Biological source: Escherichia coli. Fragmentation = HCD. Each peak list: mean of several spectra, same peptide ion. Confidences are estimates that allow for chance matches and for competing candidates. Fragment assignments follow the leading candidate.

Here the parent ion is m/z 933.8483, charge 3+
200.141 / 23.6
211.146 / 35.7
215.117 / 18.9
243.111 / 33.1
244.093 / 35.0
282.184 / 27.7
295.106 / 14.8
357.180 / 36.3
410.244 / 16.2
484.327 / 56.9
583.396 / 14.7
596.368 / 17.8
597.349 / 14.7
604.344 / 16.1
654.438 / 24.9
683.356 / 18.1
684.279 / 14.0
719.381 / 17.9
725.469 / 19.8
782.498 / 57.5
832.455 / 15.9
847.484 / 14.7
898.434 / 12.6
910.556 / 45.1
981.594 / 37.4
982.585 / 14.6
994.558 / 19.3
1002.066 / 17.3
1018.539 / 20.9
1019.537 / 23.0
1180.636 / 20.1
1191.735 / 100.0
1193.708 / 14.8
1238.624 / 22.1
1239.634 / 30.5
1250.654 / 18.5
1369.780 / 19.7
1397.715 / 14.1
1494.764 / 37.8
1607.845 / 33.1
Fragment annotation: 484.327 -> y4; 583.396 -> y5; 654.438 -> y6; 725.469 -> y7; 782.498 -> y8; 910.556 -> y9; 981.594 -> y10; 1191.735 -> y12; 596.368 -> y12(2+); 244.093 -> b2; 357.180 -> b3; 211.146 -> int(IP); 282.184 -> int(PLA); 410.244 -> int(PLAQ); 982.585 -> y10 M+1
Proposed peptide: (cm)-NALQLLHFWNAEIPLAQGAAVPLVR, 90%
PTMs: carboxymethylation on the N-terminus
Intensity explained: 52%
Bonds covered: 10 of 24
Source protein: Non-specific ribonucleoside hydrolase RihC (rihC, P22564)
Location: 48-72
Residues whose order the peaks leave open: N1-A2, Q4-I13, P14-L15, P22-R25